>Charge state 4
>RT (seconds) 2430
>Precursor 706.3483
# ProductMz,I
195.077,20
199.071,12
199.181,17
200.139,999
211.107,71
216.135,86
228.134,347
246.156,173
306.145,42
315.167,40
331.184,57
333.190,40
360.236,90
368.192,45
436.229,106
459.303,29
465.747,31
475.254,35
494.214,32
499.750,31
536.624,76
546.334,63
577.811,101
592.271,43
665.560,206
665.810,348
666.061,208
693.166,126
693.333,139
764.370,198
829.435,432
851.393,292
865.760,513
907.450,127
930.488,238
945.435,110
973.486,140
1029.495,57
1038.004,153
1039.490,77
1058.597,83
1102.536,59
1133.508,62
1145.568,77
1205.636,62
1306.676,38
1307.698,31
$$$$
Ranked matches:
1) NLSAFSKENSSTSYTFKTPEKAQEK (prob. 90%)
Modified residues: none | Elemental formula: C123H192N32O44 | Calculated monoisotopic mass: 2821.3770 Da | Explained intensity: 57% | Bond coverage: 11 of 24 | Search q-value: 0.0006 | Neutral mass: 2821.364 Da | Stretches of unproven order: N1-L2, A4-F5, S6-K7, N9-Y14, P19-K21, A22-K25
Annotation: 475.254 (y4), 829.435 (y7), 930.488 (y8), 465.747 (y8(2+)), 1058.597 (y9), 1205.636 (y10), 1306.676 (y11), 973.486 (y17(2+)), 1038.004 (y18(2+)), 1145.568 (y20(2+)), 865.760 (y23(3+)), 228.134 (b2), 315.167 (b3), 907.450 (y16-H2O(2+)), 1029.495 (y18-NH3(2+)), 211.107 (b2-NH3), 368.192 (b4-H2O), 200.139 (a2), 216.135 (int. SK), 306.145 (int. SAF)

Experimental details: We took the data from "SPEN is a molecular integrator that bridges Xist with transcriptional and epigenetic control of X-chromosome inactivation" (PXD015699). Sample source (organism): Mus musculus. Conditions of this sample: material: nuclear extract; extract: GFP-trap immunoprecipitate. Proteolysis was carried out with trypsin. Instrument used: Q Exactive HF-X. Fragmentation used: HCD.